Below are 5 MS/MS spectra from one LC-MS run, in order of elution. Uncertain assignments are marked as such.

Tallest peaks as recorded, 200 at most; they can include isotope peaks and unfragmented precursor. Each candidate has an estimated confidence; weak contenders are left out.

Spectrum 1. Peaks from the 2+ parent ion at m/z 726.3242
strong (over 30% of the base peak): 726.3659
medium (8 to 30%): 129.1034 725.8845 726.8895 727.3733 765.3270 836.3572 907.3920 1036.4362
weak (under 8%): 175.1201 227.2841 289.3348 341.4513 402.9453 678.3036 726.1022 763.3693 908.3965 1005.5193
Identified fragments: 907.3920 = y9; 765.3270 = y7; 1036.4362 = y10; 836.3572 = y8; 908.3965 = y9 M+1; 175.1201 = y1
Rank 1: LSSQEAASSFGD[Dehydrated]DR, less likely / LSSQEAASSFGDD[Dehydrated]R, less likely / LSSQEAAS[Dehydrated]SFGDDR, less likely / LSSQEAASS[Dehydrated]FGDDR, less likely

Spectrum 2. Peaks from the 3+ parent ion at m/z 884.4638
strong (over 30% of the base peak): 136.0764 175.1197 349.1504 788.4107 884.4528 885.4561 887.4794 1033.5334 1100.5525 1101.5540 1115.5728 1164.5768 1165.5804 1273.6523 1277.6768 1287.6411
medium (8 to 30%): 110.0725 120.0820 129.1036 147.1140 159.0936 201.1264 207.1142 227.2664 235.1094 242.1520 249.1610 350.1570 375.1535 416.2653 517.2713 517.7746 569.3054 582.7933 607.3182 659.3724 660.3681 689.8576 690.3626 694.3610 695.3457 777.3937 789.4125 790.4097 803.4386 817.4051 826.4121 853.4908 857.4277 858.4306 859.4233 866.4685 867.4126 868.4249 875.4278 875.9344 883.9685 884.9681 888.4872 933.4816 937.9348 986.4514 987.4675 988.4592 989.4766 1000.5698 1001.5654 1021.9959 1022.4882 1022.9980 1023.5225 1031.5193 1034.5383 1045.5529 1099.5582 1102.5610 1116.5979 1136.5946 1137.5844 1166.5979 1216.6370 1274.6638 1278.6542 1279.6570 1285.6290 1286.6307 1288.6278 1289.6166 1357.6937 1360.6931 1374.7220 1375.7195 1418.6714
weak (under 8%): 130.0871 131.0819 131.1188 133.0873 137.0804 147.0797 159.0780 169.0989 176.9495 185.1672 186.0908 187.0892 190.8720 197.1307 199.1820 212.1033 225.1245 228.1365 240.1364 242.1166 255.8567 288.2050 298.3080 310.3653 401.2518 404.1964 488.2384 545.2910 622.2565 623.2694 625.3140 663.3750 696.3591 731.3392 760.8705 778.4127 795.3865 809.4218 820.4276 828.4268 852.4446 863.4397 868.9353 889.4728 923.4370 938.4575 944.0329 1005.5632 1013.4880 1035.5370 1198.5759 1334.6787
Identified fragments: 788.4107 = y5; 887.4794 = y6; 1164.5768 = b10; 1033.5334 = b9; 175.1197 = y1; 1277.6768 = b11; 1165.5804 = b10 M+1; 1273.6523 = y10; 1115.5728 = y8; 1374.7220 = y11; 1000.5698 = y7; 888.4872 = y6 M+1; 789.4125 = y5 M+1; 1034.5383 = b9 M+1; 1375.7195 = y11 M+1; 1274.6638 = y10 M+1; 1001.5654 = y7 M+1; 607.3182 = b5; 416.2653 = y3; 517.2713 = b9^2; 375.1535 = internal-TGTD; 110.0725 = imm H; 242.1520 = b2; 817.4051 = b15-18^2; 826.4121 = b15^2; 690.3626 = b12^2 M+1; 1216.6370 = y9; 582.7933 = b10^2; 1357.6937 = y11-17; 159.0936 = imm W; 689.8576 = b12^2; 517.7746 = b9^2 M+1; 790.4097 = y5 M+2; 1360.6931 = b12-18; 803.4386 = b7; 288.2050 = y2; 1035.5370 = b9 M+2; 225.1245 = b2-17
Rank 1: LQVEHPVTEMITGTDLVE[Carbamidomethyl]WQLR, about even

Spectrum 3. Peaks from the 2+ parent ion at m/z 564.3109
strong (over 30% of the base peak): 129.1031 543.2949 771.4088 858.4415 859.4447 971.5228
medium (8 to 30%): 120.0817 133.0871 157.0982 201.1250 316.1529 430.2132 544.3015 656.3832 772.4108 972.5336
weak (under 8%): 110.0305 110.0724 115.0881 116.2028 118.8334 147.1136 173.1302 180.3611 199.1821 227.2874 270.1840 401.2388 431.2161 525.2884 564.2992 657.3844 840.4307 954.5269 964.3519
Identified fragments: 858.4415 = y7; 129.1031 = a2; 859.4447 = y7 M+1; 971.5228 = y8; 543.2949 = y4; 771.4088 = y6; 430.2132 = y3; 157.0982 = b2; 656.3832 = y5; 972.5336 = y8 M+1; 772.4108 = y6 M+1; 201.1250 = internal-IS; 316.1529 = internal-ISD; 544.3015 = y4 M+1; 840.4307 = y7-18; 657.3844 = y5 M+1; 270.1840 = b3; 173.1302 = internal-IS-28; 525.2884 = y4-18; 431.2161 = y3 M+1; 147.1136 = y1
Rank 1: GVISDILD[Dehydrated]WK, highly likely

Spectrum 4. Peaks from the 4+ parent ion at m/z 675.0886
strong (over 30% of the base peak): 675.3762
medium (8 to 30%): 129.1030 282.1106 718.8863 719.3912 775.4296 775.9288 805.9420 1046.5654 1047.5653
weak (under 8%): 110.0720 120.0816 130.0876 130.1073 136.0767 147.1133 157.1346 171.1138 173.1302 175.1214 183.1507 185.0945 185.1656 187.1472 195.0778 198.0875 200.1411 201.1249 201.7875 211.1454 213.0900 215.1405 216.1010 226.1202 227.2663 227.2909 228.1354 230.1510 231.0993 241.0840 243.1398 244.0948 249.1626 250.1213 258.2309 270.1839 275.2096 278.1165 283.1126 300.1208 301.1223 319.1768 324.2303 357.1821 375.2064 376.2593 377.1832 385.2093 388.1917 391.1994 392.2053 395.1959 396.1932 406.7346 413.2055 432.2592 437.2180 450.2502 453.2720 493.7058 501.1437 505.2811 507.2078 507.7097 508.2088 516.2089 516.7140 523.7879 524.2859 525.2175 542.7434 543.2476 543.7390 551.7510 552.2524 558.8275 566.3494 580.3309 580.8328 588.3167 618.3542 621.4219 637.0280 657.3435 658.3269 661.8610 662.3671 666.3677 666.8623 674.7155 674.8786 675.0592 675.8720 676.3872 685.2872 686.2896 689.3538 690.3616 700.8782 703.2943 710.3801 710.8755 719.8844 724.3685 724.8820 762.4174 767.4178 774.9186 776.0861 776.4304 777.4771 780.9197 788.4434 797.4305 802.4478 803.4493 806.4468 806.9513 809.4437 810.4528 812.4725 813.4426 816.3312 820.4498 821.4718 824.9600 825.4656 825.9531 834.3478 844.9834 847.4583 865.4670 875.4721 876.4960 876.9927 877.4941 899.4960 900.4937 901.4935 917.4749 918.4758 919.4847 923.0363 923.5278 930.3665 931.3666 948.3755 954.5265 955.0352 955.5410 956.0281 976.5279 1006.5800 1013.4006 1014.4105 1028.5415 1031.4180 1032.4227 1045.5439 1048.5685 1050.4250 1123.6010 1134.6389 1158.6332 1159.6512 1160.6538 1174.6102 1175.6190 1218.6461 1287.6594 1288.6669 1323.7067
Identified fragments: 775.4296 = y13^2; 1046.5654 = y9; 775.9288 = y13^2 M+1; 718.8863 = y12^2; 129.1030 = y1-18; 1047.5653 = y9 M+1; 719.3912 = y12^2 M+1; 776.4304 = y13^2 M+2; 1159.6512 = y10; 120.0816 = imm F; 899.4960 = y8; 136.0767 = imm Y; 661.8610 = y11^2; 391.1994 = internal-LNY; 147.1133 = y1; 516.2089 = b9-18^2; 685.2872 = b6-18; 900.4937 = y8 M+1; 824.9600 = y14^2; 662.3671 = y11^2 M+1; 1031.4180 = b9-18; 1160.6538 = y10 M+1; 812.4725 = y7; 523.7879 = y9^2; 816.3312 = b7-18; 930.3665 = b8-18; 516.7140 = b9-18^2 M+1; 710.3801 = y12-17^2; 1048.5685 = y9 M+2; 110.0720 = imm H; 703.2943 = b6; 580.3309 = y10^2; 1032.4227 = b9-18 M+1; 825.4656 = y14^2 M+1; 130.0876 = y1-17; 901.4935 = y8 M+2; 241.0840 = b2-18; 525.2175 = b9^2; 875.4721 = y15^2; 948.3755 = b8; 231.0993 = a2; 580.8328 = y10^2 M+1; 524.2859 = y9^2 M+1; 376.2593 = y3; 710.8755 = y12-17^2 M+1; 406.7346 = y7^2; 931.3666 = b8-18 M+1; 392.2053 = internal-LNY M+1; 686.2896 = b6-18 M+1; 275.2096 = y2; 130.1073 = y1-18 M+1; 437.2180 = internal-HAQ[Deamidated]V; 450.2502 = y8^2
Rank 1: EENKSDMNTVLNYIFSHAQ[Deamidated]VTKK, highly likely

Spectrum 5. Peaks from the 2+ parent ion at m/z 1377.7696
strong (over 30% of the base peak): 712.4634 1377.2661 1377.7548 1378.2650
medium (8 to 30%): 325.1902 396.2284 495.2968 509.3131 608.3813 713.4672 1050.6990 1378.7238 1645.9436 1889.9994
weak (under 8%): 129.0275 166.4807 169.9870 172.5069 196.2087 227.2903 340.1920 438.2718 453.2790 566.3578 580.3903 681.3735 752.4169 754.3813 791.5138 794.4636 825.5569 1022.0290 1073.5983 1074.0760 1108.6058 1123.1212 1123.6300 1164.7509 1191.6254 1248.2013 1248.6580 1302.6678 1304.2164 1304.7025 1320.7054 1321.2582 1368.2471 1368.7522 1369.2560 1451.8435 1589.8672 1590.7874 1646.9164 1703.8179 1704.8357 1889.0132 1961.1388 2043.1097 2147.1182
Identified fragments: 1377.2661 = parent^2; 712.4634 = y6; 608.3813 = b6; 495.2968 = internal-PVQAV; 1050.6990 = y9; 713.4672 = y6 M+1; 396.2284 = internal-PVQA; 325.1902 = internal-PVQ; 1645.9436 = y15; 509.3131 = b5; 1369.2560 = parent-17^2 M+1; 1368.7522 = parent-17^2; 1704.8357 = b16 M+1; 1889.0132 = y17; 1703.8179 = b16; 1302.6678 = b12; 825.5569 = y7; 681.3735 = internal-PVQAVW; 1451.8435 = y13; 1320.7054 = y24^2; 1304.2164 = b24^2; 1164.7509 = y10; 794.4636 = b7; 1108.6058 = b10; 1073.5983 = y19^2; 1123.6300 = y20^2 M+1; 438.2718 = b4; 340.1920 = internal-LPE; 1368.2471 = parent-18^2; 1123.1212 = y20^2; 566.3578 = internal-PELLL
Rank 1: IPVQAVWAGWGHASENPKLPELLLK as its M+1 isotope, almost certain

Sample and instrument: Source organism: Homo sapiens. Recorded for this sample: material: RNA pull-down eluate; treatment: bait: biotinylated sense HILPS RNA. The digest was prepared with trypsin. Instrument: Q Exactive; fragmentation: HCD.